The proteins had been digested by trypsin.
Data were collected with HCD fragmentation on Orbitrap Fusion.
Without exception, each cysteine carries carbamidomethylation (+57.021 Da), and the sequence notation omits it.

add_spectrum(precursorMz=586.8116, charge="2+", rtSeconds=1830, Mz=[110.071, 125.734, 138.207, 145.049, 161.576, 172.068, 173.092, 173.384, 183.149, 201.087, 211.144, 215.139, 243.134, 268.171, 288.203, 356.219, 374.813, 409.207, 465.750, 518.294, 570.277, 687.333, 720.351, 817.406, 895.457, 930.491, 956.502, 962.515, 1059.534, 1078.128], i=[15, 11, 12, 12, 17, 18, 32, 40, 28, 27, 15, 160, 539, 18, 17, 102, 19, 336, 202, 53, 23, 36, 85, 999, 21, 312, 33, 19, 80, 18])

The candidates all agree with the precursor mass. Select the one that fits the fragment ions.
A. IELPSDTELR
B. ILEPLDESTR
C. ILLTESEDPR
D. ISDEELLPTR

A. Matched ions (b and y): 10 for A, 5 for B, 1 for C and 2 for D.

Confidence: 0.99
Labelled peaks: 183.149 [LP-CO internal] | 211.144 [LP internal] | 215.139 [a2] | 243.134 [b2] | 288.203 [y2] | 356.219 [b3] | 409.207 [y7++] | 465.750 [y8++] | 518.294 [y4] | 720.351 [y6] | 817.406 [y7] | 930.491 [y8] | 1059.534 [y9]